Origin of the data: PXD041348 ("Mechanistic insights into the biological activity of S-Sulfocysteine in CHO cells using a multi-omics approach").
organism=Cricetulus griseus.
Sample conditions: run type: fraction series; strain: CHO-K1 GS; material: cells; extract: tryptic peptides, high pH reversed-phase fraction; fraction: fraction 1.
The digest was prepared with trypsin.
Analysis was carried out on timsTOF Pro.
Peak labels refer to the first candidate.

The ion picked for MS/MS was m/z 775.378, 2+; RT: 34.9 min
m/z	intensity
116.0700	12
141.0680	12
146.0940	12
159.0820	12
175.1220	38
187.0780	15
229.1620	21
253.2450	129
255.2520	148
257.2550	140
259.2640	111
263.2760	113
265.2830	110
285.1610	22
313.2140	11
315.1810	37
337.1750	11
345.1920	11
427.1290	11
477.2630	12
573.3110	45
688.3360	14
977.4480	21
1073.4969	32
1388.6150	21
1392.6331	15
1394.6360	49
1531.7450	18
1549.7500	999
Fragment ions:
  573.3110 y7
  688.3360 y8
  1073.4969 y12
  477.2630 b2
  977.4480 b7
  1549.7500 precursor
Match: (tmtpro)-GDAGQEDAAAAGGR
Conf.: 90%
Modified residues: a TMTpro tag on the N-terminus; Theoretical neutral mass: 1548.7453 Da; Matched intensity: 51%; Bond coverage: 3 of 13; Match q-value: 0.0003